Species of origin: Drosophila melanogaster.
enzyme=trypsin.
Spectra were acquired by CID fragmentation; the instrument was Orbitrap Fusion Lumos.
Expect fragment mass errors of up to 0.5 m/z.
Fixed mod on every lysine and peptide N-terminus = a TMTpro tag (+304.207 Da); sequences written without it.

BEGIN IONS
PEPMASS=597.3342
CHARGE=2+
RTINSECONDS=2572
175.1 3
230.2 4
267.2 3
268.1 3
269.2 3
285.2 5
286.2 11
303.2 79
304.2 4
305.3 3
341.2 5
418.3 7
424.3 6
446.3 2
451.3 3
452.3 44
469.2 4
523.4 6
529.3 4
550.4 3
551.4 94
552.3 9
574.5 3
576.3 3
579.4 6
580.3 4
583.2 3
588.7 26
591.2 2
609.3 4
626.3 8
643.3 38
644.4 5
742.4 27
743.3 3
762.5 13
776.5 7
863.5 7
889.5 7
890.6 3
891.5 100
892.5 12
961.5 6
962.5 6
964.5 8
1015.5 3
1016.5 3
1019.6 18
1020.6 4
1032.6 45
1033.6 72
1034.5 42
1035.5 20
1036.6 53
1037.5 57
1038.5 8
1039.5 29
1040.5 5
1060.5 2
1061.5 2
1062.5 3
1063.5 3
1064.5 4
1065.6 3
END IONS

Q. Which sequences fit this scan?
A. FVPNEQR 95%

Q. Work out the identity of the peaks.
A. y1 175.1 | y2-H2O 285.2 | y2-NH3 286.2 | y2 303.2 | a1 424.3 | b1 452.3 | a2 523.4 | y4-NH3 529.3 | b2 551.4 | b2 isotope 552.3 | prec-H2O^2 588.7 | y5-NH3 626.3 | y5 643.3 | y5 isotope 644.4 | y6 742.4 | y6 isotope 743.3 | b4 762.5 | a5 863.5 | b5 891.5 | b5 isotope 892.5 | b6 1019.6 | b6 isotope 1020.6

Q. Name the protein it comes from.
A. Large ribosomal subunit protein eL6 (RpL6, Q9V9W3), residues 211 to 217.